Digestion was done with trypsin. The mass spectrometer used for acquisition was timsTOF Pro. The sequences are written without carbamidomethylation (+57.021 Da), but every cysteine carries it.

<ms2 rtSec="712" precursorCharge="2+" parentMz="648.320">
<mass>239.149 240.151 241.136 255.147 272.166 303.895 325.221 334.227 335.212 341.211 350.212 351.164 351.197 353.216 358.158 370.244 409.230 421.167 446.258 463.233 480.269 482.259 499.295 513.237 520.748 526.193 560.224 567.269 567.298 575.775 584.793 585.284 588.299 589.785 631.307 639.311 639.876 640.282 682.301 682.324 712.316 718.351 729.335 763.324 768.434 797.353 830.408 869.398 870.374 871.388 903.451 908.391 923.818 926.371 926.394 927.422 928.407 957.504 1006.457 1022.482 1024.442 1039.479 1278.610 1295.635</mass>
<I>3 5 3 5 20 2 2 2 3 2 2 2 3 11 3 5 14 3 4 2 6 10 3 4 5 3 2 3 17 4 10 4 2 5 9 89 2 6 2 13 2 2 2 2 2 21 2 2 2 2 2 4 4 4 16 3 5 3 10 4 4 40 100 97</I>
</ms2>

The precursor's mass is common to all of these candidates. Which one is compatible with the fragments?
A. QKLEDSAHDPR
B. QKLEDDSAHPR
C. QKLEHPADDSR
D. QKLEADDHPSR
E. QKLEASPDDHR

B, which is QKLEDDSAHPR. b and y ions matched in the spectrum: 6 for A, 9 for B, 5 for C, 5 for D and 5 for E.

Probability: 0.99
Assigned peaks: parent 1295.635 | parent-H2O²⁺ 639.311 | y(9) 1039.479 | y(7) 797.353 | y(5) 567.298 | y(8) 926.394 | y(3) 409.230 | y(6) 682.324 | b(3)-NH3 353.216 | b(4)-NH3 482.259 | b(9)-H2O 1006.457 | y(4) 480.269 | b(3) 370.244 | y(2)-NH3 255.147 | y(8)-H2O 908.391 | y(10)-NH3²⁺ 575.775 | LED internal 358.158 | b(2)-H2O 239.149 | b(6)-NH3 712.316 | b(8)-NH3 870.374 | b(8)-H2O 869.398 | b(6) 729.335